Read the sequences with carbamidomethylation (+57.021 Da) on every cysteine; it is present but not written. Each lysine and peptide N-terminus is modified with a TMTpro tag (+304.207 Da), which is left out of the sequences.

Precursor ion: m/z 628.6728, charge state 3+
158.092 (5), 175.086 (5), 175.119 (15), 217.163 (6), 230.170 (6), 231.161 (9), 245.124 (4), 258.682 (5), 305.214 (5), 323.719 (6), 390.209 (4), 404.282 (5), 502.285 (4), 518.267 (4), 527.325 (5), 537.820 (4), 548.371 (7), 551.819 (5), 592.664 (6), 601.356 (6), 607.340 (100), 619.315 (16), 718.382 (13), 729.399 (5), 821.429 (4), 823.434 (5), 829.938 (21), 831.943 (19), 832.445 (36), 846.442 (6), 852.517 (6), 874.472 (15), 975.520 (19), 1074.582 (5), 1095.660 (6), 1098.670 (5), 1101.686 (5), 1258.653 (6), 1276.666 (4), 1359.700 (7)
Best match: RM[Oxidation]W[Oxidation]VTGVVTQGASR
Confidence: 90%
Formula: C74[13C]7H135N23[15N]2O24S
Calculated mass: 1883.0008 Da
Explained intensity: 57%
Bonds covered: 10 of 13
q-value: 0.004
Fragment ions: 175.119 [y1], 390.209 [y4], 518.267 [y5], 619.315 [y6], 718.382 [y7], 874.472 [y9], 975.520 [y10], 1074.582 [y11], 1276.666 [y12], 231.161 [b1^2+], 158.092 [y1-17], 245.124 [y2-17], 1258.653 [y12-18], 1359.700 [y13-64], 846.442 [b13-18^2+], 607.340 [parent-64^3+], 305.214 [cleaved tag]

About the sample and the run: The specimen is from Homo sapiens. The sample was digested using trypsin. Instrument used: Orbitrap Exploris 480. Fragmentation used: HCD.